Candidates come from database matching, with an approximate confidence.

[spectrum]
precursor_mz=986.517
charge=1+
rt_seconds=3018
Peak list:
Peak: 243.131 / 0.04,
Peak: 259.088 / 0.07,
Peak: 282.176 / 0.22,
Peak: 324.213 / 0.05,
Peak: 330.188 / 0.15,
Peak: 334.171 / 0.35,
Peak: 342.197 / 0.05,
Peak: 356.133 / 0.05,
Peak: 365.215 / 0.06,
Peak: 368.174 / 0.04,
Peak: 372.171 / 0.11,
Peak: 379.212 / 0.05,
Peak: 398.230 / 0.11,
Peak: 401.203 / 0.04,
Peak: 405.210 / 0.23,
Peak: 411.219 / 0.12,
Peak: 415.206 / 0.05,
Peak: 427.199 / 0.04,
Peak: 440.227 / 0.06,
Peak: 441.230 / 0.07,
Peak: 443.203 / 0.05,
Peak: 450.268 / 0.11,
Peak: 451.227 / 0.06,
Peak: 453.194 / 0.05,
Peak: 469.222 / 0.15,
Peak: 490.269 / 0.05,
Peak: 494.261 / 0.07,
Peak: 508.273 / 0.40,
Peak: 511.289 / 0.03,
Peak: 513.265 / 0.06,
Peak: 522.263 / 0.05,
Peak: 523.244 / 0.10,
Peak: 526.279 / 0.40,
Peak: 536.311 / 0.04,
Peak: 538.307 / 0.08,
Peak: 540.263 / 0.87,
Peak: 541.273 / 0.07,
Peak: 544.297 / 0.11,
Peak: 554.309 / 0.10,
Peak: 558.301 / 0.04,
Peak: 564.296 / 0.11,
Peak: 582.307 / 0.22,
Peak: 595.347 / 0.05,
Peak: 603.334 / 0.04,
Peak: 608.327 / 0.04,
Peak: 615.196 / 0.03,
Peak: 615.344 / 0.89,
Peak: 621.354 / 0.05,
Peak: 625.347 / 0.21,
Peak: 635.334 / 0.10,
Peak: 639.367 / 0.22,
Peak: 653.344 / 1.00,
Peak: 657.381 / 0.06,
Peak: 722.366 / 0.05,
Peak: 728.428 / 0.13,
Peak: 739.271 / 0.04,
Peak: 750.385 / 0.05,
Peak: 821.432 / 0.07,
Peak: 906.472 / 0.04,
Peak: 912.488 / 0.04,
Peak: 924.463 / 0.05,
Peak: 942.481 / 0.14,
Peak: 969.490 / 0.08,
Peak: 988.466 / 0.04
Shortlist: {"EEIPLAPAF": "secure"}
Modified residues: none
Elemental formula: C47H71N9O14
Bond coverage: 7 of 8
Residues the ladder does not order: none
Peaks accounted for: 243.131 int. EI; 259.088 b2; 282.176 int. PLA; 334.171 y3; 372.171 b3; 405.210 y4; 441.230 a4; 450.268 int. PLAPA; 469.222 b4; 554.309 a5; 564.296 b5-H2O; 582.307 b5; 615.344 y6; 625.347 a6; 635.334 b6-H2O; 653.344 b6; 728.428 y7; 750.385 b7; 821.432 b8; 969.490 precursor-NH3

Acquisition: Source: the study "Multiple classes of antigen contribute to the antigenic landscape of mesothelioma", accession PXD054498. Sample organism: Homo sapiens. Sample conditions: material: pleural effusion cells; clinical group: epithelioid malignant pleural mesothelioma; extract: HLA class I peptides (W6/32 immunoprecipitation). The peptides under study were measured in the absence of a protease digestion step. Mass spectrometer used: Bruker Daltonics timsTOF series.